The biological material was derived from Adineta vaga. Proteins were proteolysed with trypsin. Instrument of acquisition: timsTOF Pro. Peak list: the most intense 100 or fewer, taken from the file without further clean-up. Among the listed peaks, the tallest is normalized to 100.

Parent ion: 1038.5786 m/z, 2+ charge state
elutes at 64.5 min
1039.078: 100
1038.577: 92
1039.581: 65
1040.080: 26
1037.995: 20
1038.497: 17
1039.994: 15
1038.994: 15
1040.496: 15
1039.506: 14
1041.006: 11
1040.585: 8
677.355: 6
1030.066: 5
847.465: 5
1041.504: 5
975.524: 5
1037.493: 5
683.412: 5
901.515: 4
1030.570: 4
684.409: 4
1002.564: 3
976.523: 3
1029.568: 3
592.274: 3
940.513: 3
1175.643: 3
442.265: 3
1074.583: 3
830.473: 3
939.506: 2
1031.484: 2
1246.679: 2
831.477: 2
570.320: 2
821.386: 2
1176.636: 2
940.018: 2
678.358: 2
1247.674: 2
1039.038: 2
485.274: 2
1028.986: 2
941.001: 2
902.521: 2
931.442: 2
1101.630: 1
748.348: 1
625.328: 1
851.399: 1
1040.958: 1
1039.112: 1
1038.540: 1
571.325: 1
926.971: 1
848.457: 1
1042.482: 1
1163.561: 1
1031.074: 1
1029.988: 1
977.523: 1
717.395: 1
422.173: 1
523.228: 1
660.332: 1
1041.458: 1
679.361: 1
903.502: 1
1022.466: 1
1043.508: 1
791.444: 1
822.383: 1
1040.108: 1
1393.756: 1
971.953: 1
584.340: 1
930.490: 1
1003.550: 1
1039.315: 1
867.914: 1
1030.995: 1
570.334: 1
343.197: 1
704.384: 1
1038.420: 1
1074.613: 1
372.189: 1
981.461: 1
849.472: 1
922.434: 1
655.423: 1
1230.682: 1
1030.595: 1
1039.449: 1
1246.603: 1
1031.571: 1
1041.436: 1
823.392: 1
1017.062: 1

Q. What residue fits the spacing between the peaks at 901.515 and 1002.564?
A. The distance between the peaks is 101.049, which fits the residue mass of threonine (T), 101.048.

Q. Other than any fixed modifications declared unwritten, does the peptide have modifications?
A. No, nothing to report.

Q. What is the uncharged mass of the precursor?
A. A neutral mass of 2075.143 Da follows from (m/z − 1.00728) × 2.

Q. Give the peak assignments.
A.
y7 677.355
y9 847.465
y10 975.524
y11 1074.583
y12 1175.643
y13 1246.679
y14 1393.756
y18^2+ 939.506
b4 442.265
b5 570.320
b6 683.412
b7 830.473
b8 901.515
b9 1002.564
b10 1101.630
y7-NH3 660.332
y18-H2O^2+ 930.490
parent-H2O^2+ 1029.568
parent-NH3^2+ 1030.066
parent^2+ 1038.577
internal VKD 343.197
internal KDQ 372.189
internal KDQL 485.274
b5 iso1 571.325
y7 iso1 678.358
y7 iso2 679.361
b6 iso1 684.409
b7 iso1 831.477
b8 iso1 902.521
y10 iso1 976.523
y10 iso2 977.523
parent-NH3^2+ iso1 1030.570
parent-NH3^2+ iso2 1031.074
parent-NH3^2+ iso3 1031.571
parent^2+ iso1 1039.078
y13 iso1 1247.674

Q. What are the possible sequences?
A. VVKDQLFATVQGISGTGSLR
Match probability: 99%

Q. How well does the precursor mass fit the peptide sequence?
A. The mass error is +2.5 ppm, as the calculated m/z is 1038.5760.

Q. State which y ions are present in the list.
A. y7, y9, y10, y11, y12, y13, y14 and y18.

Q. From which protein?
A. Aspartate aminotransferase (EDS130_LOCUS20877, A0A814QF44, Adineta ricciae), residues 146 to 165; number of other genes with the same peptide: 2.